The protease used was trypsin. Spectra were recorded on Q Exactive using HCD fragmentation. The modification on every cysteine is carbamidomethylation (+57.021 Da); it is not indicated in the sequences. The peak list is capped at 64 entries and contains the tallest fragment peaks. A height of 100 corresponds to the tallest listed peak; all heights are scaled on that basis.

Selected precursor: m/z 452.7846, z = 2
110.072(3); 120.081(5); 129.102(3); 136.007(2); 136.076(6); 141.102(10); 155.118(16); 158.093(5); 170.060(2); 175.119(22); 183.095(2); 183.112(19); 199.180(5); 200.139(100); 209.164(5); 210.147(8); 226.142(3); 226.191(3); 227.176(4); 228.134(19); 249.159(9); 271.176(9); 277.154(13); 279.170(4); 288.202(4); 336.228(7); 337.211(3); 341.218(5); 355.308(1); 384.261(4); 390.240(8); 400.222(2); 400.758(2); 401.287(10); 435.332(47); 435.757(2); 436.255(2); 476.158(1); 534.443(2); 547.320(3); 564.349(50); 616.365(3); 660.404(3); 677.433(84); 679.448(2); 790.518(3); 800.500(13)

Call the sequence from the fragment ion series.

Taking the precursor at m/z 452.7846 with its charge of 2+, we get a neutral mass of 903.555 Da.

y-ion series, C-terminus onward, starting at 19.018 (water plus a proton):
y1 175.119: +156.101 = R
y2 288.202: +113.083 = L/I
y3 401.287: +113.085 = L/I
y4 564.349: +163.062 = Y
y5 677.433: +113.084 = L/I
y6 790.518: +113.085 = L/I
MH+ exceeds the last y ion by 114.04, corresponding to N

b series (read from the N-terminus; start 1.007, a proton):
b2 228.134: +227.127 = a gap that fits A + R, or L/I + N, or Q + V (order open)
b3 341.218: +113.084 = L/I

NIIYLLR, calculated mass 903.554 Da, is the peptide that was matched. The ladders do not distinguish L from I.

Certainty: confident
Assigned peaks: 136.076 [imm Y], 158.093 [y1-NH3], 175.119 [y1], 199.180 [int II-CO], 200.139 [a2], 227.176 [int II], 228.134 [b2], 249.159 [int IY-CO], 271.176 [y2-NH3], 277.154 [int IY], 288.202 [y2], 341.218 [b3], 384.261 [y3-NH3], 390.240 [int IIY], 401.287 [y3], 547.320 [y4-NH3], 564.349 [y4], 660.404 [y5-NH3], 677.433 [y5], 790.518 [y6]